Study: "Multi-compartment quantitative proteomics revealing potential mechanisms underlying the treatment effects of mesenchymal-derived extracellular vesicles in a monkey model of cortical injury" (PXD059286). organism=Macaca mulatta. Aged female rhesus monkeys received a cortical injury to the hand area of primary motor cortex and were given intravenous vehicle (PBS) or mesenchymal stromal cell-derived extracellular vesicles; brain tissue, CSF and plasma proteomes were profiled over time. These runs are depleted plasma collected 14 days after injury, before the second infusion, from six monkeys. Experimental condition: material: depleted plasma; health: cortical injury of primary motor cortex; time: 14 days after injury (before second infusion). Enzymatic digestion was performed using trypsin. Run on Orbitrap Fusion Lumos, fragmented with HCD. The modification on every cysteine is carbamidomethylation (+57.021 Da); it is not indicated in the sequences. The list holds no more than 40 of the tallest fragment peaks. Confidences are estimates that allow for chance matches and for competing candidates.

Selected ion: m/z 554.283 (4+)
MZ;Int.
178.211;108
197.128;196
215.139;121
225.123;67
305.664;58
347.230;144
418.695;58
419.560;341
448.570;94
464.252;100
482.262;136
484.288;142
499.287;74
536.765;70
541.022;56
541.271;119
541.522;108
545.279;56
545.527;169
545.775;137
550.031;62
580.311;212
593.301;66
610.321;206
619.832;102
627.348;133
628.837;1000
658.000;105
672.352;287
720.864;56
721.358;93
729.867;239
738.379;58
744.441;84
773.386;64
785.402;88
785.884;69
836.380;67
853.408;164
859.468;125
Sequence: ELKEQQDSPGDKDFLHSLK
Conf.: secure
Share of listed intensity explained: 70%
Bond coverage: 9 of 18
Stretches of unproven order: E1-L2, K3-Q6, G10-K12, F14-L15, S17-K19
Peak labels: y3+ = 347.230, y4+ = 484.288, y6+ = 744.441, y7+ = 859.468, y10++ = 580.311, y11++ = 628.837, y11+++ = 419.560, y12++ = 672.352, y12+++ = 448.570, y13++ = 729.867, y17+++ = 658.000, y11-H2O++ = 619.832, y13-H2O++ = 720.864, y13-NH3++ = 721.358, b2-H2O+ = 225.123, b4-H2O+ = 482.262, b5-H2O+ = 610.321, b5-H2O++ = 305.664, b6-H2O+ = 738.379, b7-H2O+ = 853.408, a2+ = 215.139, p-NH3++++ = 550.031, internal LKEQ = 499.287